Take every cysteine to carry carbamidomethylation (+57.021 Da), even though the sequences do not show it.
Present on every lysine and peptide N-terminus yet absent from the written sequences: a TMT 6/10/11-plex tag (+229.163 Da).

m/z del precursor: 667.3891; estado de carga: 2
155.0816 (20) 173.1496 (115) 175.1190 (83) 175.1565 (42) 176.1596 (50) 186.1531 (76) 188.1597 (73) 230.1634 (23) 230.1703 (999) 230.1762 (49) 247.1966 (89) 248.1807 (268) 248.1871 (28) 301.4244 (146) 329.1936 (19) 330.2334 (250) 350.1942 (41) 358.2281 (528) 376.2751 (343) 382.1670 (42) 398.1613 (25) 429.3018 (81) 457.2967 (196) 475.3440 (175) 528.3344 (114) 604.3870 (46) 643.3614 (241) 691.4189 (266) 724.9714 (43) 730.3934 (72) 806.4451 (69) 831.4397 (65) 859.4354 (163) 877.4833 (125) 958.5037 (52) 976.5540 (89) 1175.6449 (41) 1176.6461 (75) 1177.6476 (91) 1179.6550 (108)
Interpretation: QVADSEVK (confidence 99%)
PTMs: only the fixed ones; Elemental formula: C52[13C]8H102N12[15N]2O19; Theoretical neutral mass: 1332.7655 Da; Precursor error: -1.4 ppm; Matched intensity: 71%; Bonds covered: 7 of 7; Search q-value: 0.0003; Protein match: Rootletin (Crocc, Q8CJ40); Residues the ladder does not order: none
Explained peaks:
230.1703,intact tag
330.2334,a1
358.2281,b1
376.2751,y1
429.3018,a2
457.2967,b2
475.3440,y2
528.3344,b3
604.3870,y3
643.3614,b4
691.4189,y4
730.3934,b5
806.4451,y5
831.4397,a6
859.4354,b6
877.4833,y6
958.5037,b7
976.5540,y7

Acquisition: In terms of species, the sample is from Mus musculus. The sample: run type: fraction series; material: hippocampus; time: 12 months of age; extract: RIPA-insoluble fraction (8 M urea, 2% SDS); tmt mix: wild type and N40K transgenic; fraction: 29. The enzyme used for digestion was trypsin. Fragmentation by HCD; spectra measured on Q Exactive HF.